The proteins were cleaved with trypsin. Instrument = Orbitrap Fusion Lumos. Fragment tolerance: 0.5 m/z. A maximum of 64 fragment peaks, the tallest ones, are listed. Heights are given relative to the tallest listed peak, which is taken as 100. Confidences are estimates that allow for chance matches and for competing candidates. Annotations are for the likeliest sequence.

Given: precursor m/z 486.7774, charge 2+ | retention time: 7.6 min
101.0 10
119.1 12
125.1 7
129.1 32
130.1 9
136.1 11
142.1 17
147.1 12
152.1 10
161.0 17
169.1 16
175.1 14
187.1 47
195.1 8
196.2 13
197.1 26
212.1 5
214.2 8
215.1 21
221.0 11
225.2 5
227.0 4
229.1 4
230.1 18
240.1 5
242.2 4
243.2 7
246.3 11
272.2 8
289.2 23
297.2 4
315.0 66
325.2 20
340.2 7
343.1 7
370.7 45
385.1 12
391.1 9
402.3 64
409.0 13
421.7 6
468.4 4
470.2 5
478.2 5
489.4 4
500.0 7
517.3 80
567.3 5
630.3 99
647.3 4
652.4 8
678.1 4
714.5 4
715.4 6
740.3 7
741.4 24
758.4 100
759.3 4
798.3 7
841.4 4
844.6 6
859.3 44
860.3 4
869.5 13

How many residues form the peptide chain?
8 residues in total.

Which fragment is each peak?
- 175.1: y1
- 187.1: a2
- 197.1: b2-H2O
- 215.1: b2
- 272.2: y2-NH3
- 289.2: y2
- 325.2: b3-H2O
- 343.1: b3
- 385.1: y3-NH3
- 402.3: y3
- 517.3: y4
- 630.3: y5
- 740.3: y6-H2O
- 741.4: y6-NH3
- 758.4: y6
- 759.3: y6 M+1
- 798.3: b7
- 841.4: y7-H2O
- 859.3: y7
- 860.3: y7 M+1

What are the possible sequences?
LTQLDLNR (99%)

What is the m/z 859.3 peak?
m/z 859.3 corresponds to y7, i.e. the last 7 residues (TQLDLNR), charge 1+.

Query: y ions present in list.
y1, y2, y3, y4, y5, y6 and y7.

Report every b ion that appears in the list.
b2, b3 and b7.

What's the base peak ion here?
What appears at m/z 758.4 is y6, namely the last 6 residues (QLDLNR), charge 1+.